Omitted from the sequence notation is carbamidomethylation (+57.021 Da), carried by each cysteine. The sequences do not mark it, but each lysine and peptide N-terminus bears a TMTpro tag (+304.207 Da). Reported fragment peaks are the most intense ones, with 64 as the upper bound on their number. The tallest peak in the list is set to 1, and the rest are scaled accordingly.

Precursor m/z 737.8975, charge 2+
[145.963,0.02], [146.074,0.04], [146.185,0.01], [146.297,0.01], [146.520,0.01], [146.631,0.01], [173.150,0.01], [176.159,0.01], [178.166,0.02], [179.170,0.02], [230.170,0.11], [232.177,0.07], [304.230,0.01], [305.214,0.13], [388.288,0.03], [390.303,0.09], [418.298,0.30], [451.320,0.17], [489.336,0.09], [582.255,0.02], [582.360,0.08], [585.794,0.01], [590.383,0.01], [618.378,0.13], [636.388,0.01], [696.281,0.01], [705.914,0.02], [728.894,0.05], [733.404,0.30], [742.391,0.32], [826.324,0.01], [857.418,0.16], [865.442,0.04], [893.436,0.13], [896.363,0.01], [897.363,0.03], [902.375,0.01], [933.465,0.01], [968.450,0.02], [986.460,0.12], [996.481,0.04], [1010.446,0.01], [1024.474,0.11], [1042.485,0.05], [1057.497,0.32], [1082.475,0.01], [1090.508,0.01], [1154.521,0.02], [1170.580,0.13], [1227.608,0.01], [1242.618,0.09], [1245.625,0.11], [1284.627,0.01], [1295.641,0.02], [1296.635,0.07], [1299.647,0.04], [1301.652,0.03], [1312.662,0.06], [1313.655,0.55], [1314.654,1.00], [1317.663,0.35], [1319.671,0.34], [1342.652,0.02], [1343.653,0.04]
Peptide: LAEDCMK [secure]
PTMs: only the fixed ones
Monoisotopic mass: 1473.7817 Da
Precursor error: -0.8 ppm
Explained intensity: 43%
Termini: one end was not made by the enzyme
Stretches of unproven order: none
Marked peaks:
[145.963,0.02] (?), [146.074,0.04] (?), [146.185,0.01] (?), [146.297,0.01] (?), [146.520,0.01] (?), [146.631,0.01] (?), [173.150,0.01] (?), [176.159,0.01] (?), [178.166,0.02] (?), [179.170,0.02] (?), [230.170,0.11] (?), [232.177,0.07] (?), [304.230,0.01] (?), [305.214,0.13] (tag ion), [388.288,0.03] (?), [390.303,0.09] (a1), [418.298,0.30] (b1), [451.320,0.17] (y1), [489.336,0.09] (b2), [582.255,0.02] (?), [582.360,0.08] (y2), [585.794,0.01] (?), [590.383,0.01] (a3), [618.378,0.13] (b3), [636.388,0.01] (?), [696.281,0.01] (?), [705.914,0.02] (?), [728.894,0.05] (prec-H2O(2+)), [733.404,0.30] (b4), [742.391,0.32] (y3), [826.324,0.01] (?), [857.418,0.16] (y4), [865.442,0.04] (a5), [893.436,0.13] (b5), [896.363,0.01] (?), [897.363,0.03] (?), [902.375,0.01] (?), [933.465,0.01] (?), [968.450,0.02] (y5-H2O), [986.460,0.12] (y5), [996.481,0.04] (a6), [1010.446,0.01] (?), [1024.474,0.11] (b6), [1042.485,0.05] (?), [1057.497,0.32] (y6), [1082.475,0.01] (?), [1090.508,0.01] (?), [1154.521,0.02] (?), [1170.580,0.13] (?), [1227.608,0.01] (?), [1242.618,0.09] (?), [1245.625,0.11] (?), [1284.627,0.01] (?), [1295.641,0.02] (?), [1296.635,0.07] (?), [1299.647,0.04] (?), [1301.652,0.03] (?), [1312.662,0.06] (?), [1313.655,0.55] (?), [1314.654,1.00] (?), [1317.663,0.35] (?), [1319.671,0.34] (?), [1342.652,0.02] (?), [1343.653,0.04] (?)

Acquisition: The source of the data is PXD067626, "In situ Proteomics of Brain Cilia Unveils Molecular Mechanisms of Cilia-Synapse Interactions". Species sampled: Mus musculus. Conditions of this sample: extract: streptavidin-enriched biotinylated proteins; fraction: fraction 4. Enzymatic digestion was performed using trypsin. Acquired with HCD fragmentation.